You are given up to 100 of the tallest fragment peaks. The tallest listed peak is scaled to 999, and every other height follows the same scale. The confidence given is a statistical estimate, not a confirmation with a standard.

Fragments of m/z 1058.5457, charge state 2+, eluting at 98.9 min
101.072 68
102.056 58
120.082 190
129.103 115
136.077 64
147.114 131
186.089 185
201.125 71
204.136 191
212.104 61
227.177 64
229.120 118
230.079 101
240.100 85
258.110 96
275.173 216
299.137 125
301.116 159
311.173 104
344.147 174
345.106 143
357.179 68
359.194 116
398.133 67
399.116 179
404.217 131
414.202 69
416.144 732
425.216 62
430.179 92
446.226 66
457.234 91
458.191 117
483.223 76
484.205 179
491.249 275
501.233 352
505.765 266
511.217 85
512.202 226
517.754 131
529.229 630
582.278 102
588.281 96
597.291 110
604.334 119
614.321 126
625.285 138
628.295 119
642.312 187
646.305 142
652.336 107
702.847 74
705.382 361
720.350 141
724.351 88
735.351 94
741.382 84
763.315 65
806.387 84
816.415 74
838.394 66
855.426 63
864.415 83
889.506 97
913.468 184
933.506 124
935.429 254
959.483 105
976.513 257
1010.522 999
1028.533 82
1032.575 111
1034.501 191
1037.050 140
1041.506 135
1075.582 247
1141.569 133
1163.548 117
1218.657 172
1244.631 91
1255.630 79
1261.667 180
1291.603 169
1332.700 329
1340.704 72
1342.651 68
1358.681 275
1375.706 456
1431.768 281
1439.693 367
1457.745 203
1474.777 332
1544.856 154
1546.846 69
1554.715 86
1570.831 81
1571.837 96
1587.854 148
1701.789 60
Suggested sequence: ANDDIIVNWVN[Deamidated]RTLSEAGK
Confidence: 65%
Could also be: ANDDIIVNWVNR[Deamidated]TLSEAGK [30%]
Source protein: Plastin-3 (PLS3, P13797)
Protein positions: 519-537
Taxon: Homo sapiens
Matched peaks (best match): 102.06 Imm-E, 129.10 y1-H2O, 147.11 y1, 186.09 b2, 201.13 internal LS, 204.14 y2, 227.18 internal II, 229.12 internal DI, 230.08 internal ND, 240.10 internal EAG-H2O, 258.11 internal EAG, 275.17 y3, 301.12 b3, 344.15 internal DDI, 345.11 internal NDD, 398.13 b4-H2O, 399.12 b4-NH3, 404.22 y4, 416.14 b4, 457.23 internal DDII, 458.19 internal NDDI, 491.25 y5, 501.23 a5, 511.22 b5-H2O, 512.20 b5-NH3, 529.23 b5, 604.33 y6, 614.32 a6, 625.29 b6-NH3, 642.31 b6, 705.38 y7, 724.35 b7-NH3, 741.38 b7, 838.39 b8-NH3, 855.43 b8, 959.48 y9-NH3, 976.51 y9, 1041.51 b9, 1075.58 y10, 1244.63 y11-NH3, 1261.67 y11, 1358.68 y12-NH3, 1375.71 y12, 1457.75 y13-NH3, 1474.78 y13, 1570.83 y14-NH3, 1571.84 y14-NH3 13C, 1587.85 y14

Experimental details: The sample originates from Homo sapiens. The protease here was trypsin. Fragmentation was done with HCD.